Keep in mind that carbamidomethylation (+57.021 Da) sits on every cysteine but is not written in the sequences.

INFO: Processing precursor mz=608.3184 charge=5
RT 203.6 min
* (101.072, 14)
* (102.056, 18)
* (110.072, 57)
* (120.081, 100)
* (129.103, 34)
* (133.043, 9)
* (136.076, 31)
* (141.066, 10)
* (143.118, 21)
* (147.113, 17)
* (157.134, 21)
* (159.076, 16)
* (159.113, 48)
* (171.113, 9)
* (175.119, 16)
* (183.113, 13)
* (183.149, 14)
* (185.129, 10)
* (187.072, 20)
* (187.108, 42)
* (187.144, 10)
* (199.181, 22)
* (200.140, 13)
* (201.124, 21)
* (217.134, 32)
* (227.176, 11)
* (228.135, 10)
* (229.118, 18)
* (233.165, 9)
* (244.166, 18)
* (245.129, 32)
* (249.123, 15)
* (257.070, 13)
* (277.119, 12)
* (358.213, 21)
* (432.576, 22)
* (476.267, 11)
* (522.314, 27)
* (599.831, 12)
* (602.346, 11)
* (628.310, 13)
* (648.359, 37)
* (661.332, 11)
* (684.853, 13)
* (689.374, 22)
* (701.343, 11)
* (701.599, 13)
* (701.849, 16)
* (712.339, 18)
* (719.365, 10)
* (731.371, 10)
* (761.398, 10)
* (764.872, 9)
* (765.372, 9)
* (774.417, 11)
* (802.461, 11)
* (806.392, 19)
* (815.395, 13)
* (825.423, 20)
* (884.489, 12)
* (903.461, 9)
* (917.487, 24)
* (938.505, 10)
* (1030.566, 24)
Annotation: 147.113 y1, 712.339 y6, 825.423 y7, 938.505 y8, 599.831 y10 2+, 648.359 y11 2+, 432.576 y11 3+, 628.310 b11 2+, 684.853 b12 2+, 764.872 b13 2+, 815.395 b14 2+, 129.103 y1-H2O, 806.392 b14-H2O 2+, 358.213 LPF internal, 101.072 imm(Q), 102.056 imm(E), 110.072 imm(H), 120.081 imm(F), 133.043 imm(C(cam)), 765.372 b13 2+ M+1
Sequences that fit: {"NELHSALQHPQLCTLPFLILANHQDK": "fairly high"}
Theoretical neutral mass: 3036.5604 Da | Precursor mass error: -1.6 ppm | Taxon: Homo sapiens

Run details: The sample material stems from Homo sapiens. Sample conditions: material: cells; extract: HLA class I bound peptides (immunoprecipitation); fraction: SCX fraction 3. The technique used to fragment the peptides was HCD.